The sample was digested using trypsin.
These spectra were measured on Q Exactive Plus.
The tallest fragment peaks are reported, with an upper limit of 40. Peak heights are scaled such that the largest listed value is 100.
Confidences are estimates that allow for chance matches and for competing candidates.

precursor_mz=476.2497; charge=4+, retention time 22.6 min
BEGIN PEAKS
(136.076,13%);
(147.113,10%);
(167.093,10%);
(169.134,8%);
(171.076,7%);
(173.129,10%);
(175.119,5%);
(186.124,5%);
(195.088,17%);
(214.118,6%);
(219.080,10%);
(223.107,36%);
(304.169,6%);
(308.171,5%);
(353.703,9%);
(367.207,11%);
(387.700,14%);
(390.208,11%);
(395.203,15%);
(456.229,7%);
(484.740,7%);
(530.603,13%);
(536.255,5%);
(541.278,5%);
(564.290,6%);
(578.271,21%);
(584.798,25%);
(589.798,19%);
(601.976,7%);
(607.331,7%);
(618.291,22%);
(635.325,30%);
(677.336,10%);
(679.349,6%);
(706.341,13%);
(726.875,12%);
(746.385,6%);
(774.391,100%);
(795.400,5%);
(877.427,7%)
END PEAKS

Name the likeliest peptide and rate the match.
VNVHGGAVSLGHPVGMSGAR
Reliability: confident, 99%

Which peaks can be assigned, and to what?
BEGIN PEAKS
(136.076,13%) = unknown;
(147.113,10%) = unknown;
(167.093,10%) = internal HG-CO;
(169.134,8%) = unknown;
(171.076,7%) = unknown;
(173.129,10%) = unknown;
(175.119,5%) = y1;
(186.124,5%) = a2;
(195.088,17%) = internal HG;
(214.118,6%) = b2;
(219.080,10%) = internal MS;
(223.107,36%) = unknown;
(304.169,6%) = unknown;
(308.171,5%) = internal LGH;
(353.703,9%) = unknown;
(367.207,11%) = unknown;
(387.700,14%) = y8++;
(390.208,11%) = y4;
(395.203,15%) = internal SLGH;
(456.229,7%) = y9++;
(484.740,7%) = y10++;
(530.603,13%) = y17+++;
(536.255,5%) = unknown;
(541.278,5%) = y11++;
(564.290,6%) = b6;
(578.271,21%) = y6;
(584.798,25%) = y12++;
(589.798,19%) = unknown;
(601.976,7%) = unknown;
(607.331,7%) = a7;
(618.291,22%) = unknown;
(635.325,30%) = b7;
(677.336,10%) = y7;
(679.349,6%) = unknown;
(706.341,13%) = unknown;
(726.875,12%) = y16++;
(746.385,6%) = unknown;
(774.391,100%) = y8;
(795.400,5%) = y17++;
(877.427,7%) = unknown
END PEAKS

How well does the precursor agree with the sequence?
That is an error of +0.4 ppm, since the calculated m/z is 476.2495.